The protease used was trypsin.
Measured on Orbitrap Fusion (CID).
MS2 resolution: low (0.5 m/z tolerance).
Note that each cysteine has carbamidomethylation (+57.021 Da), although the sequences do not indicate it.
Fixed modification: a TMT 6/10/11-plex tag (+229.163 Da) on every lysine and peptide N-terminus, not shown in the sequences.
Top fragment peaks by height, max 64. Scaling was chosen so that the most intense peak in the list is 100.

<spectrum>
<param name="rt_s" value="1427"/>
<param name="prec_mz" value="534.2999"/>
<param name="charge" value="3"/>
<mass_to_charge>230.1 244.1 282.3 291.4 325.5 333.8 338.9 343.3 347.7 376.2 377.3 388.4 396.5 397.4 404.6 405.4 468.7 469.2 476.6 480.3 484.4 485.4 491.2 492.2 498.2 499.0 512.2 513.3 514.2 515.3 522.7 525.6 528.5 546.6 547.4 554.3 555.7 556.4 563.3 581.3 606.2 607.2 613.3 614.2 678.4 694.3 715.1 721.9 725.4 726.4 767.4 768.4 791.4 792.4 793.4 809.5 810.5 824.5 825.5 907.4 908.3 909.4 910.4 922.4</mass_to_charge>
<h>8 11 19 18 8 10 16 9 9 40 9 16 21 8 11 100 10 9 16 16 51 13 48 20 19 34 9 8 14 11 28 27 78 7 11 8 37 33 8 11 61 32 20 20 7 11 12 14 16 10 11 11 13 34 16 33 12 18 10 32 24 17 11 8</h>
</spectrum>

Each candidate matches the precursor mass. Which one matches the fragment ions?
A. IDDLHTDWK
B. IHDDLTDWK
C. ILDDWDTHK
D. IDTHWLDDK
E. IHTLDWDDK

Answer: E (IHTLDWDDK).

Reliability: very high
Peak assignments: 291.4 (b3 2+); 347.7 (b4 2+); 376.2 (y1); 377.3 (y1 iso1); 405.4 (b5 2+); 480.3 (b2); 491.2 (y2); 492.2 (y2 iso1); 498.2 (b6 2+); 528.5 (parent-H2O 3+); 546.6 (b7-H2O 2+); 555.7 (b7 2+); 563.3 (b3-H2O); 581.3 (b3); 606.2 (y3); 607.2 (y3 iso1); 613.3 (b8 2+); 694.3 (b4); 792.4 (y4); 793.4 (y4 iso1); 809.5 (b5); 810.5 (b5 iso1); 907.4 (y5); 908.3 (y5 iso1)